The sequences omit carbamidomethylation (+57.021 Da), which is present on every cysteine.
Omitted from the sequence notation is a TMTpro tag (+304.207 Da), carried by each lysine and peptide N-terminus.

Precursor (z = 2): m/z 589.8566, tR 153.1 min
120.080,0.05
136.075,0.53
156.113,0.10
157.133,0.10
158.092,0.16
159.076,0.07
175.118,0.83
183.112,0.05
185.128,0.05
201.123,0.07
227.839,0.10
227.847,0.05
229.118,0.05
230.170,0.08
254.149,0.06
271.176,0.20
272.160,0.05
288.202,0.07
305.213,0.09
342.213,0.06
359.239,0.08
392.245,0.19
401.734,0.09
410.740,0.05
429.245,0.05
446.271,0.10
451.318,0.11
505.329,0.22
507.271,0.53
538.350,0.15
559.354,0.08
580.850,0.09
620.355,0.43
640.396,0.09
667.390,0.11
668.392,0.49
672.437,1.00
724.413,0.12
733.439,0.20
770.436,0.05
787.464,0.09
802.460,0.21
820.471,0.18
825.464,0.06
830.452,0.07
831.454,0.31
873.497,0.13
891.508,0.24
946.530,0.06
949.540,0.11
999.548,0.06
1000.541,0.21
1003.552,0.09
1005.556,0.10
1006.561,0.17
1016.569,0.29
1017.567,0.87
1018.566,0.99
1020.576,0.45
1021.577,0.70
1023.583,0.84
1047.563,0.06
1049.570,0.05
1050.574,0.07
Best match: SDLLSAIR, 99%
PTMs: only the fixed ones | Elemental formula: C45[13C]7H92N12[15N]2O16 | Error: -0.4 ppm | Bonds covered: 7 of 7 | From protein: Actin-binding protein WASF2 (WASF2, Q9Y6W5) | Location: 438-445 | Precursor neutral mass: 1177.699 Da
What each peak is:
158.09	y1-NH3
175.12	y1
254.15	LSA-H2O internal
271.18	y2-NH3
272.16	LSA internal
288.20	y2
305.21	whole tag
342.21	y3-NH3
359.24	y3
392.25	b1
429.25	y4-NH3
446.27	y4
507.27	b2
559.35	y5
580.85	precursor-H2O^2
620.36	b3
672.44	y6
733.44	b4
770.44	y7-NH3
787.46	y7
802.46	b5-H2O
820.47	b5
873.50	b6-H2O
891.51	b6
Looks chimeric with: SIYYITGESK, 3+, precursor 590.34. Ions: y1 451.32, b2 505.33, y2 538.35, y3 667.39, b3 668.39, y4 724.41, y5 825.46, b4 831.45

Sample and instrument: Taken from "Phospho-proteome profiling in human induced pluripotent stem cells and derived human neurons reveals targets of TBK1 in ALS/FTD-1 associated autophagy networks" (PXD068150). This sample is of Homo sapiens origin. Sample details: method: TMTpro 18-plex, Orbitrap HCD MS2. Protease used: trypsin. The data were collected using HCD fragmentation.